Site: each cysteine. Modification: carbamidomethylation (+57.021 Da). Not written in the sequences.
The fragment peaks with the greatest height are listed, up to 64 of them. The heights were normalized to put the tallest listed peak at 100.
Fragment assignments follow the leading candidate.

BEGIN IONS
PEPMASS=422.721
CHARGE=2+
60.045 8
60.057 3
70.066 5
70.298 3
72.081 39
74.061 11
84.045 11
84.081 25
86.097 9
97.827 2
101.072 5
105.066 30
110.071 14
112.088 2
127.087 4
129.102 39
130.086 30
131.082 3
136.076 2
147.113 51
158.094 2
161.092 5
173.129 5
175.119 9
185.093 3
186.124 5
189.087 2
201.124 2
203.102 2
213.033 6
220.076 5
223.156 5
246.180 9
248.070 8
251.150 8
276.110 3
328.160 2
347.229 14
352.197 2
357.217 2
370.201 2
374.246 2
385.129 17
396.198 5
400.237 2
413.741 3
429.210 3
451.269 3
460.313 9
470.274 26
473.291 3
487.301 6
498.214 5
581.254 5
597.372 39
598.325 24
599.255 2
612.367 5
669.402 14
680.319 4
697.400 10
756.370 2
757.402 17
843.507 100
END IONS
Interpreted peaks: y1 +K = 147.11 | y2 +V = 246.18 | y3 +T = 347.23 | y4 +I = 460.31 | y5 +H = 597.37 | y6 +C = 757.40 | b2 +SC = 248.07 | b3 +H = 385.13 | b4 +I = 498.21 | b5 +T = 599.26 | y1-H2O = 129.10 | y1-NH3 = 130.09 | y6-H2O++ = 370.20 | b5-H2O = 581.25 | b6-H2O = 680.32 | a1 = 60.05 | a2 = 220.08 | int TV-CO = 173.13 | int TV = 201.12 | int HI-CO = 223.16 | int HI = 251.15 | int HIT = 352.20 | int HITV = 451.27 | Imm-V = 72.08 | Imm-T = 74.06 | Imm-K-NH3 = 84.08 | Imm-L/I = 86.10 | Imm-H = 110.07
Best match: SCHITVK
Certainty: 99%
Close rivals: none close
PTMs: only the fixed ones; Calculated mass: 843.4273 Da; Explained intensity: 55%; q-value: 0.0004; Protein's organism: Pseudomonas aeruginosa; Observed mass: 843.427 Da

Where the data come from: Sample origin: Pseudomonas aeruginosa BWHPSA046. Recorded for this sample: strain: PAO1; material: total cell lysate; extract: streptavidin enrichment of desthiobiotin-clicked proteins. Enzymatic digestion was performed using trypsin. Acquisition instrument: Q Exactive Plus. These are deconvoluted peaks, so an ion of higher charge, the precursor included, can appear at its 1+ m/z.